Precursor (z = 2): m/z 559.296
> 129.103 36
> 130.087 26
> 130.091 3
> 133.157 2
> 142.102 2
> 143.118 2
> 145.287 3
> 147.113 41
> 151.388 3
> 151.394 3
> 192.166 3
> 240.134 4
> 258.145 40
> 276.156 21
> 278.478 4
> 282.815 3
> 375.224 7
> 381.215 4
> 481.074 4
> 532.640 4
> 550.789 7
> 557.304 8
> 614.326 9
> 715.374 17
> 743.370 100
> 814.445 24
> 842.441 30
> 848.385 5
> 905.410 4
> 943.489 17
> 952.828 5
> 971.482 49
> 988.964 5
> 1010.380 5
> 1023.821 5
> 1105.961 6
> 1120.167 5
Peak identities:
* 147.113 = y1
* 276.156 = y2
* 375.224 = y3
* 557.304 = b5
* 614.326 = b6
* 743.370 = b7
* 842.441 = b8
* 971.482 = b9
* 129.103 = y1-H2O
* 130.087 = y1-NH3
* 258.145 = y2-H2O
* 715.374 = a7
* 814.445 = a8
* 943.489 = a9
* 550.789 = precursor-NH3 2+
Suggested sequence: REGTLGEVEK [0.99]
Modified residues: none; Formula: C46H80N14O18; Calculated mass: 1116.5775 Da; Cleavages seen: 5 of 9; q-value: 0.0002; Taxon: Candidatus Thiodictyon; Measured neutral mass: 1116.577 Da; Residues whose order the peaks leave open: R1-L5

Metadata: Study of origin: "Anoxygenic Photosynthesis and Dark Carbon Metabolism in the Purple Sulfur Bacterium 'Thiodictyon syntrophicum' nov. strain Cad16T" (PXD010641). The sample is from Candidatus Thiodictyon syntrophicum str. Cad16. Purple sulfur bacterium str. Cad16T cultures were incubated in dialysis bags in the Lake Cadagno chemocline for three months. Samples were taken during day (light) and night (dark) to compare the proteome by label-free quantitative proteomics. Proteins were digested with trypsin. Peptides were fragmented with HCD and the spectra were recorded on Q Exactive.